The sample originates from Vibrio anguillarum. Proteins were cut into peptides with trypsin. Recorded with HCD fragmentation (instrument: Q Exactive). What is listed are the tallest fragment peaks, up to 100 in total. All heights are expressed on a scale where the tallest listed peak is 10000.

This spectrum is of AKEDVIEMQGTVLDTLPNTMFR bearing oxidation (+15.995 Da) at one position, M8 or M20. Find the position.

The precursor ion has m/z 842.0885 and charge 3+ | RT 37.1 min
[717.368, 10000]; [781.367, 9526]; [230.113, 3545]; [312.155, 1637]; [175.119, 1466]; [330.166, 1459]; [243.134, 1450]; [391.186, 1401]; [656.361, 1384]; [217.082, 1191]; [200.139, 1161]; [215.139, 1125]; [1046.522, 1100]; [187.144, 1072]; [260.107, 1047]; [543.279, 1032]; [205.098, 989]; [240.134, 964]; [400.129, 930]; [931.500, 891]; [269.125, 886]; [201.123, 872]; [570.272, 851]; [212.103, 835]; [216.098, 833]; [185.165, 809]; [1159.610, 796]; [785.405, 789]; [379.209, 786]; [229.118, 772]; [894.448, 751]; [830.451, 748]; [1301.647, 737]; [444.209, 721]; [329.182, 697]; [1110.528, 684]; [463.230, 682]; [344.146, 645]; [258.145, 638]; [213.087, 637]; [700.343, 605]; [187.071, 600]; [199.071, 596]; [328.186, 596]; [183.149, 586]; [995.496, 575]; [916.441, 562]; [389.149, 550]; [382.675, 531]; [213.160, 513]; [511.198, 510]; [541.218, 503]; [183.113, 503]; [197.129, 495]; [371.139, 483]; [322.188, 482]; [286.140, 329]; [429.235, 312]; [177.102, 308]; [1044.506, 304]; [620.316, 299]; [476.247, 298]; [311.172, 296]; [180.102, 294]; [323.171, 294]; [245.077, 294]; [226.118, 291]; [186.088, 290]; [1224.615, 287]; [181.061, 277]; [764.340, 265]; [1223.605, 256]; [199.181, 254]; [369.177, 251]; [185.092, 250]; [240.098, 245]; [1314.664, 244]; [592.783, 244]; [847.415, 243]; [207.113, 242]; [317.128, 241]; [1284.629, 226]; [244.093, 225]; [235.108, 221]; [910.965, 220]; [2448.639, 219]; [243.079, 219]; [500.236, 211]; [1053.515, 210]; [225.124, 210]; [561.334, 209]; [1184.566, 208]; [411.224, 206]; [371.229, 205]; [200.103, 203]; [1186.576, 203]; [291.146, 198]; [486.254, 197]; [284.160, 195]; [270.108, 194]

Checked against y6++ at 391.186, y4 at 570.272 and y6 at 781.367: M20 fits, no fit for M8. The modification is located at M20, i.e. AKEDVIEMQGTVLDTLPNTM[Oxidation]FR.

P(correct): 0.99
Fragment matches: 175.12 is y1, 183.11 is b2-NH3, 200.14 is b2, 240.13 is internal GTV-H2O, 258.15 is internal GTV, 311.17 is b3-H2O, 312.16 is b3-NH3, 317.13 is internal MQG, 322.19 is y2, 328.19 is internal DVI, 329.18 is b3, 330.17 is internal LDT, 344.15 is internal EDV, 371.14 is internal EMQ-H2O, 371.23 is internal GTVL, 382.68 is y6-NH3++, 389.15 is internal EMQ, 391.19 is y6++, 429.24 is internal TVLD, 444.21 is b4, 543.28 is b5, 570.27 is y4, 592.78 is b11-H2O++, 620.32 is y5-CH4SO, 656.36 is b6, 717.37 is y6-CH4SO, 764.34 is y6-NH3, 781.37 is y6, 785.41 is b7, 830.45 is y7-CH4SO, 894.45 is y7, 916.44 is b8, 931.50 is y8-CH4SO, 995.50 is y8, 1044.51 is b9, 1046.52 is y9-CH4SO, 1110.53 is y9, 1159.61 is y10-CH4SO, 1184.57 is b11-H2O, 1223.61 is y10, 1224.62 is y10 isotope, 1284.63 is b12-NH3, 1301.65 is b12